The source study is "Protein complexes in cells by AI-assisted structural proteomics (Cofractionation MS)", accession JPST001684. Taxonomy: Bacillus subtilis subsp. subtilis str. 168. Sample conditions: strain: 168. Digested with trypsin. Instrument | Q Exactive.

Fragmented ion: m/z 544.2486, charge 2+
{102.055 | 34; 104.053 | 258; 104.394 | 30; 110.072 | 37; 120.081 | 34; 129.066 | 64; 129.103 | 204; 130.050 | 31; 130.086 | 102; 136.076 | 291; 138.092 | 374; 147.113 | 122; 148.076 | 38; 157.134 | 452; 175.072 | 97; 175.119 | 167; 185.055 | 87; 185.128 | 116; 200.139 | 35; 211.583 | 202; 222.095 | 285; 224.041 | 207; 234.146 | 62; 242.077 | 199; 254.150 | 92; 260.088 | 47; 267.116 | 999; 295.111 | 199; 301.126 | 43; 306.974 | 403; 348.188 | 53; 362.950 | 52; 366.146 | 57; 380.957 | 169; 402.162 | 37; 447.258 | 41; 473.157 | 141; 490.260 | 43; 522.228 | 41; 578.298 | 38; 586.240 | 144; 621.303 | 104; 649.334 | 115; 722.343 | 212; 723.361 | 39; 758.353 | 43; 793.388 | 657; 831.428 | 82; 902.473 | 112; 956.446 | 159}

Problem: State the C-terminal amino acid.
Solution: That is arginine (R).

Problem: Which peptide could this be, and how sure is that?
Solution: MYATMESVR
Estimated confidence: near certain
Other candidates: n/a

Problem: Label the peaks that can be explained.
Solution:
mz,ion
102.055,Imm-E
104.053,Imm-M
136.076,Imm-Y
175.119,y1
267.116,a2
295.111,b2
366.146,b3
490.260,y4
621.303,y5
722.343,y6
793.388,y7
956.446,y8

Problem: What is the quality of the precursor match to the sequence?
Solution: Using the theoretical m/z of 544.2492, one obtains an error of -1.1 ppm.

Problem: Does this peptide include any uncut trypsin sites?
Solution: Missed sites: 0.

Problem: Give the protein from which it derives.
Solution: Regulatory protein YlbF (ylbF, O34412), residues 1 to 9.